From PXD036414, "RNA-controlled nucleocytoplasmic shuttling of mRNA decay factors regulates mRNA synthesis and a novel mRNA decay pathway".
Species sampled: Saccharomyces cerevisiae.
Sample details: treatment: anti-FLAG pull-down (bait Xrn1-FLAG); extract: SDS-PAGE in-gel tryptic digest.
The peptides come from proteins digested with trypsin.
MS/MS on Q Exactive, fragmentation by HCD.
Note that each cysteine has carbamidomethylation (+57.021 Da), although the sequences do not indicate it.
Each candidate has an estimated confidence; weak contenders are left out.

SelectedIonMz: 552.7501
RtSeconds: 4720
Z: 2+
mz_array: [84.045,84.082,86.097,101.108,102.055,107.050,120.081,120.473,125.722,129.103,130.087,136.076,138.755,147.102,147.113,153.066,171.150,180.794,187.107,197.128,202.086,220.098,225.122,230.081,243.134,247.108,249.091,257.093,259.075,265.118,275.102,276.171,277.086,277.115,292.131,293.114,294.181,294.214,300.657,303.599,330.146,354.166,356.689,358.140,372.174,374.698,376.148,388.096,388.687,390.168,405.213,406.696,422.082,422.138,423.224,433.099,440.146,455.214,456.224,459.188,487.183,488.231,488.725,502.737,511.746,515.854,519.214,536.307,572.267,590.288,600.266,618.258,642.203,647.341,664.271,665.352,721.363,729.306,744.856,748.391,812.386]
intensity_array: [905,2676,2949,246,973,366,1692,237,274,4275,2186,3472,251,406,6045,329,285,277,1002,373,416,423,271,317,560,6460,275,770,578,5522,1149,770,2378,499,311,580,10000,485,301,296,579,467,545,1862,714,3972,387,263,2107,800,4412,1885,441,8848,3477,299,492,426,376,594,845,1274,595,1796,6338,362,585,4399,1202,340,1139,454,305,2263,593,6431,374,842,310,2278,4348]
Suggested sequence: EYM[Oxidation]ELEFK - 99%
Modified residues: oxidation on M3
Molecular formula: C50H73N9O17S
Error: +1.0 ppm
Share of listed intensity explained: 72%
Backbone bonds with an ion: 7 of 7
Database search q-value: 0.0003
Protein: 5'-3' exoribonuclease 1 (XRN1, P22147)
Protein's organism: Saccharomyces cerevisiae
Measured neutral mass: 1103.486 Da
Order not shown by the fragments: none
Peak annotations: 294.181 y2; 422.138 b3-H2O; 665.352 y5; 147.113 y1; 265.118 a2; 405.213 y3-H2O; 536.307 y4; 812.386 y6; 129.103 y1-H2O; 374.698 y6-CH4SO^2; 423.224 y3; 136.076 Y immonium; 86.097 L/I immonium; 84.082 K-NH3 immonium; 277.086 int M[Oxidation]E; 748.391 y6-CH4SO; 647.341 y5-H2O; 130.087 y1-NH3; 406.696 y6^2; 120.081 F immonium; 488.231 y7^2; 275.102 b2-H2O; 102.055 a1; 84.045 E-H2O immonium; 390.168 int M[Oxidation]EL; 276.171 y2-H2O; 372.174 int ELE; 664.271 b5-H2O; 519.214 int M[Oxidation]ELE; 293.114 b2; 259.075 int M[Oxidation]E-H2O; 243.134 int EL; 440.146 b3; 354.166 int ELE-H2O; 376.148 b3-CH4SO; 249.091 int M[Oxidation]E-CO; 225.122 int EL-H2O; 101.108 K immonium